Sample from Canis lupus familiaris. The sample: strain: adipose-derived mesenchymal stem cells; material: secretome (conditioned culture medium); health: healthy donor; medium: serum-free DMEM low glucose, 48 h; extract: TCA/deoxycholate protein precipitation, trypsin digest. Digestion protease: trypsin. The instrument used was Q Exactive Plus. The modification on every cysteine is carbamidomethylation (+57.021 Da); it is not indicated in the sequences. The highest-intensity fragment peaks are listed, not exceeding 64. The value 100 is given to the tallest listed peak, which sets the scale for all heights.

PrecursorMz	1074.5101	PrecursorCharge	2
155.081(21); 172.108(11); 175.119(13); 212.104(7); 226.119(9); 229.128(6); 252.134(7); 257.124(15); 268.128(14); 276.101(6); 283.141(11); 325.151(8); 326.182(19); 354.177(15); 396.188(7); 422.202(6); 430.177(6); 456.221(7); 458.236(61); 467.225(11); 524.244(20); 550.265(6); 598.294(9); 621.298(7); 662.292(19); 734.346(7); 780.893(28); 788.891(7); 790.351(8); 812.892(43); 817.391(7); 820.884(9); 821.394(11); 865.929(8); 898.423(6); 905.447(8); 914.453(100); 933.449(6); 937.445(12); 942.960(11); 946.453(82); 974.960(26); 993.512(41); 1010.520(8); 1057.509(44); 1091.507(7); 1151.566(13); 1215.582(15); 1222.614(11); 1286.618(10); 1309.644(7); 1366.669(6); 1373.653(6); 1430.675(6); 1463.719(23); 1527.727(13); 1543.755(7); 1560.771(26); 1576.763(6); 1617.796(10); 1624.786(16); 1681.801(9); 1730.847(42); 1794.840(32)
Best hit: GAAGPP(ox)GPPGSAGTPGLQGM(ox)PGER (good)
Molecular formula: C89H142N28O32S
Share of listed intensity explained: 88%
Backbone bonds with an ion: 16 of 23
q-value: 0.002
Protein's organism: Canis lupus
Precursor neutral mass: 2147.006 Da
Order taken from the database: G1-A3, G13-T14, P15-L17, P21-E23
Labelled peaks:
155.081(21) <int GP>; 172.108(11) <a_3>; 175.119(13) <y_1>; 212.104(7) <unassigned>; 226.119(9) <int AGP>; 229.128(6) <a_4>; 252.134(7) <int GPP>; 257.124(15) <b_4>; 268.128(14) <int GPP(ox)>; 276.101(6) <unassigned>; 283.141(11) <unassigned>; 325.151(8) <int GPP(ox)G>; 326.182(19) <a_5>; 354.177(15) <b_5>; 396.188(7) <unassigned>; 422.202(6) <int P(ox)GPPG>; 430.177(6) <int QGM(ox)P>; 456.221(7) <unassigned>; 458.236(61) <y_4>; 467.225(11) <b_6>; 524.244(20) <b_7>; 550.265(6) <unassigned>; 598.294(9) <y_6-CH4SO>; 621.298(7) <b_8>; 662.292(19) <y_6>; 734.346(7) <unassigned>; 780.893(28) <y_17-CH4SO++>; 788.891(7) <unassigned>; 790.351(8) <y_7>; 812.892(43) <y_17++>; 817.391(7) <unassigned>; 820.884(9) <unassigned>; 821.394(11) <unassigned>; 865.929(8) <unassigned>; 898.423(6) <unassigned>; 905.447(8) <a_12>; 914.453(100) <y_20-CH4SO++>; 933.449(6) <b_12>; 937.445(12) <y_20-H2O++>; 942.960(11) <y_21-CH4SO++>; 946.453(82) <y_20++>; 974.960(26) <y_21++>; 993.512(41) <y_10-CH4SO>; 1010.520(8) <unassigned>; 1057.509(44) <y_10>; 1091.507(7) <b_14>; 1151.566(13) <unassigned>; 1215.582(15) <y_12>; 1222.614(11) <y_13-CH4SO>; 1286.618(10) <y_13>; 1309.644(7) <y_14-CH4SO>; 1366.669(6) <y_15-CH4SO>; 1373.653(6) <y_14>; 1430.675(6) <y_15>; 1463.719(23) <y_16-CH4SO>; 1527.727(13) <y_16>; 1543.755(7) <b_19>; 1560.771(26) <y_17-CH4SO>; 1576.763(6) <unassigned>; 1617.796(10) <y_18-CH4SO>; 1624.786(16) <y_17>; 1681.801(9) <y_18>; 1730.847(42) <y_19-CH4SO>; 1794.840(32) <y_19>